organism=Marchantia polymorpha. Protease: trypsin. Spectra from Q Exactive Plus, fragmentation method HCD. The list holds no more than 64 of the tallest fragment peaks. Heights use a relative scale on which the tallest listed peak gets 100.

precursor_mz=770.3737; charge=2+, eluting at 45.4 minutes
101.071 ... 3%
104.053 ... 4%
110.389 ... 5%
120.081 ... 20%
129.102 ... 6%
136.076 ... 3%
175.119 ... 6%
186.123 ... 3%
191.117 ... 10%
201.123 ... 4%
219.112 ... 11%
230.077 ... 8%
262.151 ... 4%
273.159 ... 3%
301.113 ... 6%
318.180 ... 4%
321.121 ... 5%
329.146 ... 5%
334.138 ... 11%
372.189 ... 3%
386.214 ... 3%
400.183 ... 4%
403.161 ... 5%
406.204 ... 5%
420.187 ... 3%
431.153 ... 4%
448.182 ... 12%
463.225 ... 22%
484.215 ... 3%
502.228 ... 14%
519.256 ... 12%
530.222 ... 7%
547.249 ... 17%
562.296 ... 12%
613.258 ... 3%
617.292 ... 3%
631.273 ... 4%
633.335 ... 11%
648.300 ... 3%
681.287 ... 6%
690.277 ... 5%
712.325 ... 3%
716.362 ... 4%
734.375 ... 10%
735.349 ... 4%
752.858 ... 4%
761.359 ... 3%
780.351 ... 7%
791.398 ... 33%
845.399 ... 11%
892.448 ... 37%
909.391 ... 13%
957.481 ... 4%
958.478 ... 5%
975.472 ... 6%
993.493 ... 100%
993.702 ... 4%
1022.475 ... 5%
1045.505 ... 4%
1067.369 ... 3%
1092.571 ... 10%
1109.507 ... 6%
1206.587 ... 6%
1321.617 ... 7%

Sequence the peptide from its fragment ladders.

The 2+ precursor ion, m/z 770.3737, has neutral mass 1538.733 Da.

y-ion ladder, read starting at the C-terminus, from H2O plus a proton (19.018):
y1 175.119: +156.101 = R
y2 262.151: +87.032 = S
y4 406.204: +144.053 = a gap that fits G + S (order open)
y5 463.225: +57.021 = G
y6 562.296: +99.071 = V
y7 633.335: +71.039 = A
y8 734.375: +101.040 = T
y9 791.398: +57.023 = G
y10 892.448: +101.050 = T
y11 993.493: +101.045 = T
y12 1092.571: +99.078 = V
Last y ion to whole peptide (MH+): 447.17 = a gap, not read here

The b-ion series, read from the N-terminus, with a start of 1.007 (one proton):
b2 219.112: +218.105 = a gap that fits A + F (order open)
b3 334.138: +115.026 = D
b4 448.182: +114.044 = N
b5 547.249: +99.067 = V
b6 648.300: +101.051 = T

What the steps support is <218.105>DNVTTGTAVG<144.053>SR; they leave the rest open.

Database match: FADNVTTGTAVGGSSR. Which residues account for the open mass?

Gap 218.105 -> FA (218.106)
Gap 144.053 -> GS (144.053)
Total: 1538.732 Da calculated, 1538.733 Da from the precursor.

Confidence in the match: secure
Annotated peaks: 993.493 y11, 892.448 y10, 791.398 y9, 463.225 y5, 120.081 imm. F, 547.249 b5, 519.256 a5, 448.182 b4, 562.296 y6, 633.335 y7, 219.112 b2, 334.138 b3, 734.375 y8, 1092.571 y12, 191.117 a2, 230.077 int(DN), 530.222 b5-NH3, 1321.617 y14, 175.119 y1, 975.472 y11-H2O, 301.113 int(ADN), 406.204 y4, 329.146 int(DNV), 716.362 y8-H2O, 201.123 int(VT), 400.183 int(ADNV), 262.151 y2, 431.153 b4-NH3, 631.273 b6-NH3, 761.359 prec-H2O(2+), 648.300 b6, 420.187 a4
Another precursor seems to contribute: MGDQSIEVTEEM(+15.99)R (2+, m/z 770.84): 681.287 y5, 780.351 y6, 909.391 y7, 1022.475 y8, 1109.507 y9